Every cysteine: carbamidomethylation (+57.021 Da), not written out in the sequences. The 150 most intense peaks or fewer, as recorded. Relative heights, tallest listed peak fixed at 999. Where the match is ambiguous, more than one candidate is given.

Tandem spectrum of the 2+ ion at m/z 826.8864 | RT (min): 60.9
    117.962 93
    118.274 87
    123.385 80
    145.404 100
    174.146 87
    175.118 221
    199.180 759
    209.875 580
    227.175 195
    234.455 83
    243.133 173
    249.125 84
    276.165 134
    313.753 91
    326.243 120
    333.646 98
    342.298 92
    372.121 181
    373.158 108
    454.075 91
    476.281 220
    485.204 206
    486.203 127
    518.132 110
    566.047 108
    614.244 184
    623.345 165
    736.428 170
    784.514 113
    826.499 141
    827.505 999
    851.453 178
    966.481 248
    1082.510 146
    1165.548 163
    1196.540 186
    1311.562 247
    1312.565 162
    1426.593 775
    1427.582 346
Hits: {"ILDDDDDDLFTVTR": 0.99}
Theoretical neutral mass: 1651.7577 Da; Precursor error: +0.3 ppm; Explained intensity: 43%; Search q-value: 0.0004; Source protein: WASH complex subunit 2-like (LOC116293910, A0A6P8HXF4); Neutral mass: 1651.758 Da; Order not shown by the fragments: T11-V12
Assignments: y1 (175.12); a2 (199.18); b2 (227.18); y2 (276.17); y4 (476.28); y5 (623.35); y6 (736.43); y7 (851.45); y8 (966.48); y10 (1196.54); y11 (1311.56); y11 M+1 (1312.57); y12 (1426.59)

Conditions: The sample was prepared from Actinia fragacea. The sample: extract: SDT buffer protein extract, trypsin digest. enzyme=trypsin. Note that the instrument was Q Exactive HF.